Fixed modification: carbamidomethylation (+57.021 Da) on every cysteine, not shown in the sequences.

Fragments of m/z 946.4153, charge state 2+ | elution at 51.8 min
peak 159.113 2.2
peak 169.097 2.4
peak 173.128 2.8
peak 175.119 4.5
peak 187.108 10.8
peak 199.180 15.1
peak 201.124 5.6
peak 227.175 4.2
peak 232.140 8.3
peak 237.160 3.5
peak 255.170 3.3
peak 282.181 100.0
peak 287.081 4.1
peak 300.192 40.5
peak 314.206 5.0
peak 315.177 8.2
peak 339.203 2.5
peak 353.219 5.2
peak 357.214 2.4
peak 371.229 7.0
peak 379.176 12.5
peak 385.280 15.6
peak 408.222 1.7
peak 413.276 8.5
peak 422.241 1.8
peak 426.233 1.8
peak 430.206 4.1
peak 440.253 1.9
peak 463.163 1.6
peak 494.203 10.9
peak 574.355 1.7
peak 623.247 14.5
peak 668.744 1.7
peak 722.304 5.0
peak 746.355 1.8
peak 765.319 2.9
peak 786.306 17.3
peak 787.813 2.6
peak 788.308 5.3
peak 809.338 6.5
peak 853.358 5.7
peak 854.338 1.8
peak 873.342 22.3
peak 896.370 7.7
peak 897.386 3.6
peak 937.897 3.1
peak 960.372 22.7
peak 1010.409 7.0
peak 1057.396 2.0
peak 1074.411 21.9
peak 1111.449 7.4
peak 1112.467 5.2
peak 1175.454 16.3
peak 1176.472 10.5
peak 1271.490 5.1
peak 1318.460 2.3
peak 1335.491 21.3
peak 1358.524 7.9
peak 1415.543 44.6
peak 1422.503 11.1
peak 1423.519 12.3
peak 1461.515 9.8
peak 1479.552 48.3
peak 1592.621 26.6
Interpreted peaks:
175.119  y1
232.140  y2
379.176  y3
494.203  y4
623.247  y5
786.306  y6
873.342  y7
960.372  y8
1074.411  y9
1175.454  y10
1335.491  y11
1479.552  y13
1592.621  y14
853.358  y15++
187.108  b2
300.192  b3
413.276  b4
315.177  y3-CH4SO
430.206  y4-CH4SO
809.338  y7-CH4SO
896.370  y8-CH4SO
1057.396  y9-NH3
1271.490  y11-CH4SO
1318.460  y11-NH3
1358.524  y12-CH4SO
1415.543  y13-CH4SO
1461.515  y13-H2O
787.813  y14-H2O++
788.308  y14-NH3++
169.097  b2-H2O
282.181  b3-H2O
159.113  a2
385.280  a4
937.897  prec-NH3++
173.128  internal SL-CO
199.180  internal LI-CO
201.124  internal SL
227.175  internal LI
314.206  internal SLI
371.229  internal SLIG
463.163  internal SCTN
Interpretation: VSLIGSCTNSSYEDM(ox)GR
How sure: very high
Monoisotopic mass: 1890.8088 Da | Precursor mass error: +3.8 ppm | Cleavages seen: 14 of 16

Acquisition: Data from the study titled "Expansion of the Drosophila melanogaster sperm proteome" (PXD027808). This one is from Drosophila melanogaster. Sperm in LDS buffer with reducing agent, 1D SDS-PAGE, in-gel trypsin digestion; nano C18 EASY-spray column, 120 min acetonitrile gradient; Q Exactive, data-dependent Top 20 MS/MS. Conditions of this sample: strain: w1118; material: sperm from seminal vesicles; time: 7 days old; medium: cornmeal medium. The peptides result from digestion with trypsin. Spectra from Q Exactive.